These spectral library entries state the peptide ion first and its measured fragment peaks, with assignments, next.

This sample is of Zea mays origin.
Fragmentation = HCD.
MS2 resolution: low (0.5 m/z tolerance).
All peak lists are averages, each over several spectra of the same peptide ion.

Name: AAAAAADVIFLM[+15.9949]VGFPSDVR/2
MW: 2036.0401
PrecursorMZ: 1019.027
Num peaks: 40
169.11 208
240.15 220
274.23 999 y2
285.21 403 b4
300.21 179
311.26 268
356.24 364 b5
384.35 113
427.28 165 b6
499.40 175
571.41 100
573.41 827 y5
574.36 224 y5 isotope
613.52 116 a8
641.45 298 b8
683.55 163
720.46 364 y6
759.59 127
777.52 473 y7
778.49 199 y7 isotope
876.57 292 y8
877.55 157 y8 isotope
901.58 113 b10
959.59 261
960.60 156
1023.58 263 y9
1024.55 156 y9 isotope
1072.66 295
1073.66 176
1136.68 186 y10
1137.72 120 y10 isotope
1219.74 543
1220.76 319
1283.75 398 y11
1284.77 234 y11 isotope
1332.85 435
1333.81 301
1396.86 283 y12
1397.86 186 y12 isotope
1617.99 108
Certainty: very strong, 99%

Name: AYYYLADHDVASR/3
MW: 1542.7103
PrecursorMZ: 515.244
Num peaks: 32
129.23 270
137.11 213
159.08 59
207.10 999 a2
208.07 110
225.16 41
249.16 288
253.07 105
298.13 51
353.10 57
391.33 55 y7-H2O++
415.23 60 y4-NH3
432.21 367 y4
433.29 64 y4 isotope
435.81 458 y8++
449.25 60
457.36 53
511.20 48
547.22 310 y5
561.25 97 b4
655.43 408 y11++
672.34 105
685.29 172 b12++
799.33 291 y7
800.32 155 y7 isotope
870.37 544 y8
871.35 199 y8 isotope
883.40 59
900.47 233
983.40 331 y9
984.42 152 y9 isotope
1146.48 75 y10
Certainty: very strong, 99%

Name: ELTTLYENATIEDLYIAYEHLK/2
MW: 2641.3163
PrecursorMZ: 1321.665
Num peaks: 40
129.24 419
136.13 494 Imm-Y
175.18 654
185.19 513
215.06 738 a2
243.15 764 b2
251.17 441
298.03 431
300.12 477
326.14 583 b3-H2O
391.15 560
397.20 569 y3
409.17 928
427.13 966 b4-H2O
428.24 435
441.19 414
442.17 456
445.15 517 b4
512.24 489
522.27 806
526.21 489 y4
540.21 881 b5-H2O
545.18 450
558.40 524 b5
673.18 410
689.45 570 y5
690.41 419
703.31 447 b6-H2O
721.24 438 b6
760.31 985 y6
761.29 431 y6 isotope
799.21 427
873.42 547 y7
952.31 420
1036.44 602 y8
1156.65 474
1340.65 470
1393.68 999 y11
1439.80 463
1607.77 495 y13
Certainty: very strong, 99%

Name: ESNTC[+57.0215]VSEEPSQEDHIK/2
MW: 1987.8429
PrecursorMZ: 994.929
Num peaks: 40
260.20 114 y2
313.23 96 b3-H2O
396.28 135
397.30 187 y3
414.20 179 b4-H2O
432.27 111 b4
465.21 107
512.33 110 y4
556.52 117
574.28 103 b5-H2O
582.50 147
588.45 193
589.51 103
592.40 93 b5
600.27 100
641.50 118 y5
673.41 93 b6-H2O
694.38 123
776.57 106
807.50 113
824.48 356
825.49 213
840.56 139
841.78 116
856.52 127 y7
898.64 189
899.59 285
935.61 95 y8-H2O
953.56 999 y8
954.56 360 y8 isotope
1064.54 130 y9-H2O
1082.62 136 y9
1112.81 98
1211.56 131 y10
1280.75 120 y11-H2O
1298.65 709 y11
1299.66 374 y11 isotope
1397.77 270 y12
1398.83 103 y12 isotope
1557.81 94 y13
Certainty: very strong, 99%